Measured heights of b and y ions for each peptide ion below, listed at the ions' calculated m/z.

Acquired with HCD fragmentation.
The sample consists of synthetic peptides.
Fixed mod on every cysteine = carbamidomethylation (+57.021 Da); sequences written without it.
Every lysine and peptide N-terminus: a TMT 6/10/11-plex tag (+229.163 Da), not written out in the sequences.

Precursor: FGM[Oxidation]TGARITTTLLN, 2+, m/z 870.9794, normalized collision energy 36
Mz = 133.061; intensity = 53; assignment = y1
Mz = 246.145; intensity = 53; assignment = y2
Mz = 377.239; intensity = 100; assignment = b1
Mz = 434.260; intensity = 40; assignment = b2
Mz = 483.755; intensity = 20; assignment = b7++
Mz = 581.295; intensity = 13; assignment = b3
Mz = 590.821; intensity = 7; assignment = b9++
Mz = 641.345; intensity = 13; assignment = b10++
Mz = 682.864; intensity = 20; assignment = y13++
Mz = 691.869; intensity = 60; assignment = b11++
Mz = 748.411; intensity = 87; assignment = b12++
Mz = 804.953; intensity = 53; assignment = b13++
Mz = 810.402; intensity = 7; assignment = b6
Mz = 1059.616; intensity = 73; assignment = y10
Mz = 1160.663; intensity = 20; assignment = y11

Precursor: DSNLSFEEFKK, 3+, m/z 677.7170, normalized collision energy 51
Mz = 345.197; intensity = 71; assignment = b1
Mz = 376.276; intensity = 43; assignment = y1
Mz = 432.229; intensity = 43; assignment = b2
Mz = 440.805; intensity = 2; assignment = y3++
Mz = 505.326; intensity = 4; assignment = y4++
Mz = 546.272; intensity = 100; assignment = b3
Mz = 659.356; intensity = 32; assignment = b4
Mz = 733.534; intensity = 4; assignment = y2
Mz = 746.388; intensity = 30; assignment = b5
Mz = 880.602; intensity = 2; assignment = y3
Mz = 893.457; intensity = 7; assignment = b6
Mz = 1009.645; intensity = 1; assignment = y4
Mz = 1022.499; intensity = 8; assignment = b7
Mz = 1151.542; intensity = 4; assignment = b8

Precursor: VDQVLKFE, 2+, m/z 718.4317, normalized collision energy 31
Mz = 148.060; intensity = 4; assignment = y1
Mz = 329.239; intensity = 44; assignment = b1
Mz = 444.266; intensity = 100; assignment = b2
Mz = 571.371; intensity = 94; assignment = b6++
Mz = 572.324; intensity = 29; assignment = b3
Mz = 644.905; intensity = 71; assignment = b7++
Mz = 652.387; intensity = 32; assignment = y3
Mz = 671.393; intensity = 28; assignment = b4
Mz = 765.471; intensity = 30; assignment = y4
Mz = 784.477; intensity = 19; assignment = b5
Mz = 864.539; intensity = 12; assignment = y5
Mz = 992.598; intensity = 42; assignment = y6
Mz = 1107.625; intensity = 26; assignment = y7

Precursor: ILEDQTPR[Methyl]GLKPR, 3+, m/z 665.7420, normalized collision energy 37
Mz = 175.119; intensity = 9; assignment = y1
Mz = 272.172; intensity = 8; assignment = y2
Mz = 343.254; intensity = 29; assignment = b1
Mz = 400.271; intensity = 3; assignment = y5++
Mz = 456.338; intensity = 11; assignment = b2
Mz = 533.856; intensity = 7; assignment = y7++
Mz = 585.381; intensity = 14; assignment = b3
Mz = 598.845; intensity = 5; assignment = b8++
Mz = 648.409; intensity = 100; assignment = y9++
Mz = 700.408; intensity = 68; assignment = b4
Mz = 705.923; intensity = 10; assignment = y10++
Mz = 770.444; intensity = 8; assignment = y11++
Mz = 799.535; intensity = 8; assignment = y5
Mz = 826.986; intensity = 19; assignment = y12++
Mz = 828.466; intensity = 12; assignment = b5
Mz = 862.527; intensity = 3; assignment = b11++
Mz = 911.054; intensity = 27; assignment = b12++
Mz = 929.514; intensity = 6; assignment = b6

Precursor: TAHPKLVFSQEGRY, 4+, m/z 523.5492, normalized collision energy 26
Mz = 182.081; intensity = 3; assignment = y1
Mz = 270.161; intensity = 11; assignment = b3++
Mz = 331.880; intensity = 22; assignment = b5+++
Mz = 369.574; intensity = 47; assignment = b6+++
Mz = 370.172; intensity = 2; assignment = y6++
Mz = 395.204; intensity = 8; assignment = y3
Mz = 402.255; intensity = 11; assignment = b2
Mz = 402.597; intensity = 59; assignment = b7+++
Mz = 443.706; intensity = 3; assignment = y7++
Mz = 451.620; intensity = 19; assignment = b8+++
Mz = 480.631; intensity = 7; assignment = b9+++
Mz = 497.316; intensity = 3; assignment = b5++
Mz = 518.294; intensity = 11; assignment = y11+++
Mz = 523.317; intensity = 100; assignment = b10+++
Mz = 539.314; intensity = 20; assignment = b3
Mz = 553.858; intensity = 3; assignment = b6++
Mz = 566.331; intensity = 6; assignment = b11+++
Mz = 603.392; intensity = 12; assignment = b7++
Mz = 652.305; intensity = 8; assignment = y5
Mz = 676.926; intensity = 5; assignment = b8++
Mz = 720.442; intensity = 1; assignment = b9++
Mz = 728.411; intensity = 2; assignment = y10++
Mz = 739.337; intensity = 18; assignment = y6
Mz = 776.938; intensity = 11; assignment = y11++
Mz = 886.405; intensity = 25; assignment = y7
Mz = 985.474; intensity = 4; assignment = y8
Mz = 1098.558; intensity = 2; assignment = y9

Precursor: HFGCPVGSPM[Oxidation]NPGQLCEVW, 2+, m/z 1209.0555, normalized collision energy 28
Mz = 205.097; intensity = 9; assignment = y1
Mz = 304.166; intensity = 9; assignment = y2
Mz = 367.229; intensity = 32; assignment = b1
Mz = 514.298; intensity = 23; assignment = b2
Mz = 571.319; intensity = 14; assignment = b3
Mz = 593.239; intensity = 14; assignment = y4
Mz = 706.323; intensity = 14; assignment = y5
Mz = 715.331; intensity = 32; assignment = b11++
Mz = 731.350; intensity = 59; assignment = b4
Mz = 792.368; intensity = 9; assignment = b13++
Mz = 856.398; intensity = 68; assignment = b14++
Mz = 912.940; intensity = 64; assignment = b15++
Mz = 927.471; intensity = 95; assignment = b6
Mz = 984.492; intensity = 41; assignment = b7
Mz = 988.456; intensity = 100; assignment = y8
Mz = 992.955; intensity = 18; assignment = b16++
Mz = 1057.476; intensity = 77; assignment = b17++
Mz = 1071.524; intensity = 95; assignment = b8
Mz = 1107.011; intensity = 73; assignment = b18++
Mz = 1315.612; intensity = 14; assignment = b10
Mz = 1346.587; intensity = 23; assignment = y11
Mz = 1429.655; intensity = 95; assignment = b11
Mz = 1490.640; intensity = 9; assignment = y13
Mz = 1583.730; intensity = 9; assignment = b13
Mz = 1711.788; intensity = 9; assignment = b14